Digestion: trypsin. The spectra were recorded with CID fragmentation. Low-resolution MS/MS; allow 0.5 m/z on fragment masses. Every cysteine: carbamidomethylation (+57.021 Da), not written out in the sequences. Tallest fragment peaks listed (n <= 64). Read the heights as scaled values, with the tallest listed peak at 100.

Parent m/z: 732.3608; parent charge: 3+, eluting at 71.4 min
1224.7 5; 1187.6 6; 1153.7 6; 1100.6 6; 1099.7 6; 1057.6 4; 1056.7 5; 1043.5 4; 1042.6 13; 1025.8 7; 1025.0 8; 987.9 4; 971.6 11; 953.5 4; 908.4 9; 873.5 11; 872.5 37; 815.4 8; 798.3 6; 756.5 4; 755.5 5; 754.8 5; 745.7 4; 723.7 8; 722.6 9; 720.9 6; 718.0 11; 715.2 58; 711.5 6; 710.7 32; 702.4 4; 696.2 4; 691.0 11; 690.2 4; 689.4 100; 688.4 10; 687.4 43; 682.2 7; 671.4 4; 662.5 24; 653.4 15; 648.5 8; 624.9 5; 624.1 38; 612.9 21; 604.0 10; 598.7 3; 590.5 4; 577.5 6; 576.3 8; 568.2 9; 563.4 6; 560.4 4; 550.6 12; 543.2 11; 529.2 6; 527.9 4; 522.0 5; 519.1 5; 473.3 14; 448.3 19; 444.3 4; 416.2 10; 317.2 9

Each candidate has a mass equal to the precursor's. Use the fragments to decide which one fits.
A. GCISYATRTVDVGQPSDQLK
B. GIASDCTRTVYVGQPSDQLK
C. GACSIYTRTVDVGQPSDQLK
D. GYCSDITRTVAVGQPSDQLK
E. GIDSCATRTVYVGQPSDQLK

GYCSDITRTVAVGQPSDQLK, choice D. Match counts for b and y ions: 11 for A, 15 for B, 12 for C, 20 for D and 14 for E.

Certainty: 99%
Annotated peaks: y5 at 590.5; y6 at 687.4; y7 at 815.4; y8 at 872.5; y9 at 971.6; y10 at 1042.6; y10²⁺ at 522.0; y17²⁺ at 908.4; b6 at 696.2; b9²⁺ at 527.9; b10 at 1153.7; b12²⁺ at 662.5; b19²⁺ at 1025.0; b10-H2O²⁺ at 568.2; b11-H2O²⁺ at 604.0; b11²⁺ or y12-H2O²⁺ at 612.9; b13²⁺ or y13-H2O²⁺ at 691.0; y6 M+1 at 688.4; y8 M+1 at 873.5; y10 M+1 at 1043.5